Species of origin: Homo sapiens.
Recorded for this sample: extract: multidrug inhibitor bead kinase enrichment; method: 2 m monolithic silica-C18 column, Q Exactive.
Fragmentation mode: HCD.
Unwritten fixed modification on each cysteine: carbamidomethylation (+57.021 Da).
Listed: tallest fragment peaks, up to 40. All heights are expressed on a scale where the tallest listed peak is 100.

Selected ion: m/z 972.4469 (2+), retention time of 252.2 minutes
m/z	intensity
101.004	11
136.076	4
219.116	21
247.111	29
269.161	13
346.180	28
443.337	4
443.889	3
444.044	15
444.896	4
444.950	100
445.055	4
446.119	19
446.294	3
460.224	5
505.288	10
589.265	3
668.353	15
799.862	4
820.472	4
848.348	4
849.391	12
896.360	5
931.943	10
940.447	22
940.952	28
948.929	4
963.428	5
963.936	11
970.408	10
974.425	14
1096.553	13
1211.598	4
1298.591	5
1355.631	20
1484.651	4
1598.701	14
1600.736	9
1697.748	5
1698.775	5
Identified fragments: 136.076 -> Imm-Y, 219.116 -> a2, 247.111 -> b2, 269.161 -> y2, 346.180 -> b3, 460.224 -> b4, 505.288 -> y4, 589.265 -> b5, 668.353 -> y5, 799.862 -> y15(2+), 848.348 -> b8, 849.391 -> y16(2+), 940.447 -> p-CH4SO(2+), 940.952 -> p-CH4SO(2+) 13C, 963.936 -> p-NH3(2+), 1096.553 -> y10, 1355.631 -> y13, 1598.701 -> y15
Assignment: M(+15.99)VVNEGSDGGQSVYHVHL [99%]
Monoisotopic mass: 1942.8843 Da
Precursor mass error: -2.6 ppm
Explained intensity: 51%
Bonds covered: 8 of 17
From protein: Adenosine 5'-monophosphoramidase HINT1 (HINT1, P49773)
Position in protein: 96-113
Taxon: Homo sapiens
Order taken from the database: M1-V2, G6-D8, G9-V13, H15-V16, H17-L18